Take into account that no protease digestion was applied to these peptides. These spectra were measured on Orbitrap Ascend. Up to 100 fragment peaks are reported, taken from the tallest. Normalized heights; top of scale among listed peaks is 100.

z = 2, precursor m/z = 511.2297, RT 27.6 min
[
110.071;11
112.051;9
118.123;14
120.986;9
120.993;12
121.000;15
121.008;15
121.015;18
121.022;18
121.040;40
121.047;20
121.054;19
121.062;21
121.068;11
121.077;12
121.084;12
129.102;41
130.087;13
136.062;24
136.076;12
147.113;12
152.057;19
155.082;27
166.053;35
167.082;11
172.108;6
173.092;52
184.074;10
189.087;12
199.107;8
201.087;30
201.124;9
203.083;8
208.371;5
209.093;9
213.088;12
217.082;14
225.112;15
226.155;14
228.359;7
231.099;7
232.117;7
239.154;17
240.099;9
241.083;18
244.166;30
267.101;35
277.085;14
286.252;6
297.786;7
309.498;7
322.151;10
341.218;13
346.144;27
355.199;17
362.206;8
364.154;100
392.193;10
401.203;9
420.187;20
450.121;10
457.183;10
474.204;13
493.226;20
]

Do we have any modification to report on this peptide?
Yes. The peptide carries the following: oxidation on M9.

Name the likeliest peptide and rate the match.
{"AEISEQPTM(ox)": "99%"}

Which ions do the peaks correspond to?
166.053 = y1 | 173.092 = a2 | 201.087 = b2 | 267.101 = y2 | 346.144 = y3-H2O | 364.154 = y3 | 401.203 = b4 | 474.204 = y4-H2O

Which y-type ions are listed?
y1, y2 and y3.